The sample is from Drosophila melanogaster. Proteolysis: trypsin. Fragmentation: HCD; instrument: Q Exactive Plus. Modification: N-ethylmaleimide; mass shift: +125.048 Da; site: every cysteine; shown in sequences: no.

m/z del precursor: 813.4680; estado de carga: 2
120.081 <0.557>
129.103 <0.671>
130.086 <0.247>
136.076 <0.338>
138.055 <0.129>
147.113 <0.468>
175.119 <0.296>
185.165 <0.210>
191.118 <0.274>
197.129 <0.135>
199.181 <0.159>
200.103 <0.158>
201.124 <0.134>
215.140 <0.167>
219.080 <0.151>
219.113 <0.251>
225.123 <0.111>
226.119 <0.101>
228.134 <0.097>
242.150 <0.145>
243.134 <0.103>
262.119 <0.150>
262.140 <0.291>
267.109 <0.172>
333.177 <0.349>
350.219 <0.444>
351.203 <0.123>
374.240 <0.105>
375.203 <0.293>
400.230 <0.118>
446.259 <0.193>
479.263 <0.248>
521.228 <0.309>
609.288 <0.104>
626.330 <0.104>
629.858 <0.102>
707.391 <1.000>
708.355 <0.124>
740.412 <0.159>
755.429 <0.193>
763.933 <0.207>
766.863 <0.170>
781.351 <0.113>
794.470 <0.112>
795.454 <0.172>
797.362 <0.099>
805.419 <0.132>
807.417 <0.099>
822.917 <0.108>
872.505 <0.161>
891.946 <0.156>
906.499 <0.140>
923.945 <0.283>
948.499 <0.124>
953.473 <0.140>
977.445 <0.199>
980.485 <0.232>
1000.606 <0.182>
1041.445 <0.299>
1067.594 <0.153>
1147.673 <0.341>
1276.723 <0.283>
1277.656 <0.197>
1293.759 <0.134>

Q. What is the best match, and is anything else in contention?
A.
  VLHEFKELALLADK - firm, 99%

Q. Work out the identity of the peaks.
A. 707.39: y12++, 129.10: y1-H2O, 120.08: imm(F), 147.11: y1, 350.22: b3, 333.18: y3, 1147.67: y10, 262.14: y2, 1276.72: y11, 479.26: b4, 130.09: y1-NH3, 185.17: a2, 763.93: y13++, 446.26: y4, 1000.61: y9, 267.11: internal HE, 215.14: internal EL-CO, 872.51: y8, 740.41: b13++, 1067.59: b9, 1293.76: b11, 225.12: internal EL-H2O, 626.33: b5, 243.13: internal EL, 629.86: y11-H2O++

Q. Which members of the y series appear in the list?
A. y1, y2, y3, y4, y8, y9, y10, y11, y12 and y13.

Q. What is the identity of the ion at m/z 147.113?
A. The signal at m/z 147.113 is annotated y1: the last residue (K), charge 1+.

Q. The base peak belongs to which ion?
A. The signal at m/z 707.391 is annotated y12++: the last 12 residues (HEFKELALLADK), charge 2+.